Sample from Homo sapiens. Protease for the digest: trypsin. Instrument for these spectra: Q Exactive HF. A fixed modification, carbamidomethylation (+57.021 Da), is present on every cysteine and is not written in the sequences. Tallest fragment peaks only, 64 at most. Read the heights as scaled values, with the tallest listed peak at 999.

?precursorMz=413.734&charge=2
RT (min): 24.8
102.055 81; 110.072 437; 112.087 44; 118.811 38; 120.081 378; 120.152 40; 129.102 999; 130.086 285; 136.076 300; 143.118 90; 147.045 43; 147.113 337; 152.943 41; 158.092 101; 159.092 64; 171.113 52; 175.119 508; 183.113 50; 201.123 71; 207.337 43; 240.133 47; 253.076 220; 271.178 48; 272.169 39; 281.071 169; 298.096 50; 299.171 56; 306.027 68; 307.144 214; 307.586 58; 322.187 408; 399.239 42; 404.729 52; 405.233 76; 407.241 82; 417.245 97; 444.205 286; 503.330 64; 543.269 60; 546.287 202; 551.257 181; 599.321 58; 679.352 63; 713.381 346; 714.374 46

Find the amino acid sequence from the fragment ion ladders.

The precursor's neutral mass is 825.453 Da, given m/z 413.734 and charge 2+.

The y-ion series, read from the C-terminus, with a start of 19.018 (water plus a proton):
y1 147.113: +128.095 = K
y2 307.144: +160.031 = C(+57.02)
y3 444.205: +137.061 = H
y4 543.269: +99.064 = V
y6 713.381: +170.112 = a gap consistent with A + V, or G + L/I
How far from the last y ion to MH+? 113.08 = L/I

So far the sequence reads L(170.112 Da)VHCK, with masses in place of the unread parts. L is written for L/I.

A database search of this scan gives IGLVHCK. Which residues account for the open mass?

170.112: GL, 170.106 by calculation
Whole peptide: calculated 825.453 Da, measured 825.453.

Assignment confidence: 99%
Peak identities:
110.072	imm(H)
129.102	y1-H2O
130.086	y1-NH3
143.118	a2
147.113	y1
171.113	b2
307.144	y2
404.729	prec-H2O(2+)
407.241	GLVH internal
444.205	y3
543.269	y4
713.381	y6